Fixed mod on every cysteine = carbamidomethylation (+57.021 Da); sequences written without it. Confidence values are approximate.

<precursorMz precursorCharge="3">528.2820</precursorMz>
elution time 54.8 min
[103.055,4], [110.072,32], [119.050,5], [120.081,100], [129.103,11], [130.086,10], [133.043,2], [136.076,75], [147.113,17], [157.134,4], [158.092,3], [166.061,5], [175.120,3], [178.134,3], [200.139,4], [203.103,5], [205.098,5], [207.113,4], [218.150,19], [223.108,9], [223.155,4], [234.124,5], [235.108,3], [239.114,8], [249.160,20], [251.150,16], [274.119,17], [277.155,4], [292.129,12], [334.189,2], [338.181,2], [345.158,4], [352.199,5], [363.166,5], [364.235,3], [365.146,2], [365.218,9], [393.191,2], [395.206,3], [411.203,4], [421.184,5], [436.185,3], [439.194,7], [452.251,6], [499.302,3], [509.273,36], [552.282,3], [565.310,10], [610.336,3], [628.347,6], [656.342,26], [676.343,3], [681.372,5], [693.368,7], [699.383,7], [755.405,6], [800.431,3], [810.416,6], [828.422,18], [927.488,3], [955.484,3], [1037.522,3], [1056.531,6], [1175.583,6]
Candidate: YLLHTAEVFGSFAK (99%)
Modifications: none; Molecular formula: C76H111N17O20; Precursor error: +3.2 ppm; Intensity explained: 84%; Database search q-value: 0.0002; Source protein: Dihydrolipoyl dehydrogenase (lpdA, S5ZZX2); Observed mass: 1581.824 Da; Order not fixed by the main ion series: Y1-L2, L3-H4
Matched peaks: 147.113 [y1 +K]; 218.150 [y2 +A]; 365.218 [y3 +F]; 452.251 [y4 +S]; 509.273 [y5 +G]; 656.342 [y6 +F]; 755.405 [y7 +V]; 955.484 [y9 +AE]; 1056.531 [y10 +T]; 277.155 [b2 +YL]; 628.347 [b5 +LHT]; 699.383 [b6 +A]; 828.422 [b7 +E]; 927.488 [b8 +V]; 129.103 [y1-H2O]; 130.086 [y1-NH3]; 200.139 [y2-H2O]; 1175.583 [y11-H2O]; 610.336 [b5-H2O]; 681.372 [b6-H2O]; 810.416 [b7-H2O]; 249.160 [a2]; 800.431 [a7]; 205.098 [int(FG)]; 207.113 [int(SF-CO)]; 223.155 [int(LH-CO)]; 235.108 [int(SF)]; 239.114 [int(HT)]; 251.150 [int(LH)]; 274.119 [int(FGS-H2O)]; 292.129 [int(FGS)]; 334.189 [int(LHT-H2O)]; 352.199 [int(LHT)]; 363.166 [int(GSFA)]; 364.235 [int(LLH)]; 439.194 [int(HTAE)]; 110.072 [imm. H]; 120.081 [imm. F]; 136.076 [imm. Y]
Probably co-isolated: SYNAICALQGLGYR [z=3] - 175.120 [y1]; 338.181 [y2]; 365.146 [b3]; 395.206 [y3]; 436.185 [b4]; 565.310 [y5]; 693.368 [y6]; 1037.522 [y9]

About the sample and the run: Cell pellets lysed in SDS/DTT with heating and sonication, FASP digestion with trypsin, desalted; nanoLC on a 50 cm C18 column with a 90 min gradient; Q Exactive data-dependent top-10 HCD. Sample conditions: organism: Treponema pedis; material: cell pellet. enzyme=trypsin. MS/MS acquired on Q Exactive.